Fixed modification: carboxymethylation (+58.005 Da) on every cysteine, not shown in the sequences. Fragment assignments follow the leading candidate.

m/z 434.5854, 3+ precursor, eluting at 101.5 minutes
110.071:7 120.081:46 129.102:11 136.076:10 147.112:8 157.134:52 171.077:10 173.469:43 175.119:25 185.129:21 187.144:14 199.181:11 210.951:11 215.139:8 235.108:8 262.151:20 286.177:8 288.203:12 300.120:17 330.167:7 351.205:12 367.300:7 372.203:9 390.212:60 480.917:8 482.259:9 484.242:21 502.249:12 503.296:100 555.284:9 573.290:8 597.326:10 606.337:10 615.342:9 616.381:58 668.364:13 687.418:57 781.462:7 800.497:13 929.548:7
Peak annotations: y4 = 503.30 | y3 = 390.21 | y5 = 616.38 | y6 = 687.42 | a2 = 157.13 | y1 = 175.12 | b5-H2O = 484.24 | b2 = 185.13 | y2 = 262.15 | int(LT-CO) = 187.14 | b7-H2O = 668.36 | y7 = 800.50 | b5 = 502.25 | b6-H2O = 597.33 | y3-H2O = 372.20 | b6 = 615.34 | b3 = 286.18 | int(LT) = 215.14 | y8 = 929.55 | int(SEI) = 330.17
Proposed peptide: ALTSEIALLQSR (very strong, 99%)
PTMs: none
Chemical formula: C56H100N16O19
Monoisotopic mass: 1300.7351 Da
Error: -0.5 ppm
Matched intensity: 67%
Cleavages seen: 10 of 11
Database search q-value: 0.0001
Source protein: Dolichyl-diphosphooligosaccharide--protein glycosyltransferase subunit 1 (RPN1, P04843)
Position in protein: 525-536
Measured neutral mass: 1300.734 Da
Residues whose order the peaks leave open: A1-L2

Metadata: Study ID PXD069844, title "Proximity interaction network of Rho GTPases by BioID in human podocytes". The biological material was derived from Homo sapiens. Sample conditions: material: immortalized podocytes, streptavidin pulldown; treatment: BioID bait Rac1; genotype: nucleotide-free mutant. The digest was prepared with trypsin. Which instrument? Orbitrap Fusion.